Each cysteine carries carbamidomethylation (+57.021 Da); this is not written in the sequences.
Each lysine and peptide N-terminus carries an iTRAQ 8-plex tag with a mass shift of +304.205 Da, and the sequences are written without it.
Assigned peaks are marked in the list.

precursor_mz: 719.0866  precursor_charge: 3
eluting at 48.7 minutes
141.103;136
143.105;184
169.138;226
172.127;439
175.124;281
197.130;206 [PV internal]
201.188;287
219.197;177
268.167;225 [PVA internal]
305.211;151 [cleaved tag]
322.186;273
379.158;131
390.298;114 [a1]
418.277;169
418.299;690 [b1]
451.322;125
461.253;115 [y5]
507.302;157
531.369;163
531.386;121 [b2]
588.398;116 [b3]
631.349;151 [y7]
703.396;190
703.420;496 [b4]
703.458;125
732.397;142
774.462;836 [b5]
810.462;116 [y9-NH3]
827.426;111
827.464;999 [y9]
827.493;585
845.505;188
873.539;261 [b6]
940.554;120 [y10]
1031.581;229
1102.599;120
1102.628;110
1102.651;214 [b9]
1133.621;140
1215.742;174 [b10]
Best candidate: ILGDAVTGAIIPVAVGATGR (0.99)
PTMs: only the fixed ones
Chemical formula: C89[13C]7H167N26[15N]O28
Calculated mass: 2154.2679 Da
Error: -13.9 ppm
From protein: H15 domain-containing protein (Ahy_B05g075290, A0A444Z0V8)
Location: 330-349
Species: Arachis hypogaea
Neutral mass: 2154.238 Da
Order not fixed by the main ion series: T7-A9, P12-V13, A14-V15, G16-R20

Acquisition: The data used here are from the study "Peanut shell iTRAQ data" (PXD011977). In terms of species, the sample is from Arachis hypogaea. Sample details: run type: fraction series; material: shell; extract: high-pH reversed-phase peptide fraction; itraq channels: mixed treatment conditions. The protease used was trypsin. Which instrument? TripleTOF 5600.